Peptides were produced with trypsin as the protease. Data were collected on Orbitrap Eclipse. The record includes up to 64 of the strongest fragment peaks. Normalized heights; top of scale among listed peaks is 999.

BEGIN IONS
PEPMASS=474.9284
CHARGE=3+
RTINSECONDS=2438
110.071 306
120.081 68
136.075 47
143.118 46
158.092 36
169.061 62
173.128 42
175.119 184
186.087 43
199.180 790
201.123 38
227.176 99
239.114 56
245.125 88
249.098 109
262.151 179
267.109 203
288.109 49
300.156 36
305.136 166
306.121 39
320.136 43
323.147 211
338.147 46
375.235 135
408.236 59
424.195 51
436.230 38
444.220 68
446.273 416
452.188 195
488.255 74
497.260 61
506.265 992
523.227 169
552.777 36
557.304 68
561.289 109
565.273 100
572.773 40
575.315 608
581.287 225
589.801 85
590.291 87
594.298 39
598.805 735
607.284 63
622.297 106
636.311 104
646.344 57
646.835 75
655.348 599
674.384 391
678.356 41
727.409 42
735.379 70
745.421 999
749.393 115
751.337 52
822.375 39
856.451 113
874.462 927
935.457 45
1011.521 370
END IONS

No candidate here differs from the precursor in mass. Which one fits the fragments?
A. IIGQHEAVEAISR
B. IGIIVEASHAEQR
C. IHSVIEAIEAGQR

IIGQHEAVEAISR, labeled A. b and y ions with a match: 15 for A, 2 for B and 2 for C.

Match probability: 99%
Fragment annotation: 110.07 H immonium, 158.09 y1-NH3, 173.13 internal IS-CO, 175.12 y1, 186.09 internal GQ, 199.18 a2, 201.12 internal IS, 227.18 b2, 239.11 internal HE-CO, 245.13 y2-NH3, 249.10 internal HE-H2O, 262.15 y2, 267.11 internal HE, 300.16 internal EAV, 320.14 internal HEA-H2O, 323.15 internal GQH, 338.15 internal HEA, 375.24 y3, 436.23 internal IGQH, 446.27 y4, 452.19 internal GQHE, 497.26 y9-H2O++, 506.27 y9++, 557.30 y5-H2O, 561.29 y10-H2O++, 575.32 y5, 589.80 y11-H2O++, 590.29 y11-NH3++, 598.81 y11++, 646.34 y12-H2O++, 646.84 y12-NH3++, 655.35 y12++, 674.38 y6, 678.36 b6, 727.41 y7-H2O, 745.42 y7, 749.39 b7, 856.45 y8-H2O, 874.46 y8, 1011.52 y9